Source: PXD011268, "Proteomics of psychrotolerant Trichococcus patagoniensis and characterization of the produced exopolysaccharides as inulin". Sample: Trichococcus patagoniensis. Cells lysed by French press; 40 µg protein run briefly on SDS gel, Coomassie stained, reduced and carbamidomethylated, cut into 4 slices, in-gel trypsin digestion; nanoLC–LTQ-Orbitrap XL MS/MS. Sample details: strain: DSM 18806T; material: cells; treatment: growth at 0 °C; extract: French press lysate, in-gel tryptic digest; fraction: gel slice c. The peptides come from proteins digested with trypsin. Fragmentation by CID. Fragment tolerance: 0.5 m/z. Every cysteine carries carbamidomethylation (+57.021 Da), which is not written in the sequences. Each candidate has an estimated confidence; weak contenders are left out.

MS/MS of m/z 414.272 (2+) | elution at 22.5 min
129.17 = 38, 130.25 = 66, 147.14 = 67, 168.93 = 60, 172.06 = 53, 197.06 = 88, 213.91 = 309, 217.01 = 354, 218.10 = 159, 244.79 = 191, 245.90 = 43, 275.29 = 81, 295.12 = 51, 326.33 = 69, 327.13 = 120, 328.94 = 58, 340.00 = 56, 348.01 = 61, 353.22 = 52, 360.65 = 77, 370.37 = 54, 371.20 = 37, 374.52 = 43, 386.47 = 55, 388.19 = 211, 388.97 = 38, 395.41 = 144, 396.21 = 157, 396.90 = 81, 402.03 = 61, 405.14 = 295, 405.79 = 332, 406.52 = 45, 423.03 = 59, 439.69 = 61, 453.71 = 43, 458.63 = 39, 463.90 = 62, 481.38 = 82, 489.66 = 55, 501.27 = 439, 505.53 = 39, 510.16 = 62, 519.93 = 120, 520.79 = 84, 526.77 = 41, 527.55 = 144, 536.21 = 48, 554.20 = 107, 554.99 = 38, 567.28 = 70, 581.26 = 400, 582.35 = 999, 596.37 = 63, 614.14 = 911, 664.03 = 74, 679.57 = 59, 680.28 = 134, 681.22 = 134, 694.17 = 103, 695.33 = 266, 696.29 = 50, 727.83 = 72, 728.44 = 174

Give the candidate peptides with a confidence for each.
  VNIILQK	very strong

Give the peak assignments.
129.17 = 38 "unknown", 130.25 = 66 "unknown", 147.14 = 67 "y1+", 168.93 = 60 "unknown", 172.06 = 53 "unknown", 197.06 = 88 "b2-NH3+", 213.91 = 309 "b2+", 217.01 = 354 "unknown", 218.10 = 159 "unknown", 244.79 = 191 "unknown", 245.90 = 43 "unknown", 275.29 = 81 "unknown", 295.12 = 51 "unknown", 326.33 = 69 "unknown", 327.13 = 120 "b3+", 328.94 = 58 "unknown", 340.00 = 56 "unknown", 348.01 = 61 "unknown", 353.22 = 52 "unknown", 360.65 = 77 "unknown", 370.37 = 54 "unknown", 371.20 = 37 "unknown", 374.52 = 43 "unknown", 386.47 = 55 "unknown", 388.19 = 211 "y3+", 388.97 = 38 "unknown", 395.41 = 144 "unknown", 396.21 = 157 "unknown", 396.90 = 81 "unknown", 402.03 = 61 "unknown", 405.14 = 295 "parent-H2O++", 405.79 = 332 "unknown", 406.52 = 45 "unknown", 423.03 = 59 "unknown", 439.69 = 61 "unknown", 453.71 = 43 "unknown", 458.63 = 39 "unknown", 463.90 = 62 "unknown", 481.38 = 82 "unknown", 489.66 = 55 "unknown", 501.27 = 439 "y4+", 505.53 = 39 "unknown", 510.16 = 62 "unknown", 519.93 = 120 "unknown", 520.79 = 84 "unknown", 526.77 = 41 "unknown", 527.55 = 144 "unknown", 536.21 = 48 "b5-NH3+", 554.20 = 107 "unknown", 554.99 = 38 "unknown", 567.28 = 70 "unknown", 581.26 = 400 "unknown", 582.35 = 999 "unknown", 596.37 = 63 "y5-H2O+", 614.14 = 911 "unknown", 664.03 = 74 "unknown", 679.57 = 59 "unknown", 680.28 = 134 "unknown", 681.22 = 134 "b6+", 694.17 = 103 "unknown", 695.33 = 266 "unknown", 696.29 = 50 "unknown", 727.83 = 72 "unknown", 728.44 = 174 "y6+"

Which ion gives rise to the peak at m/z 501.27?
At m/z 501.27: y4+, corresponding to the last 4 residues (ILQK), charge 1+.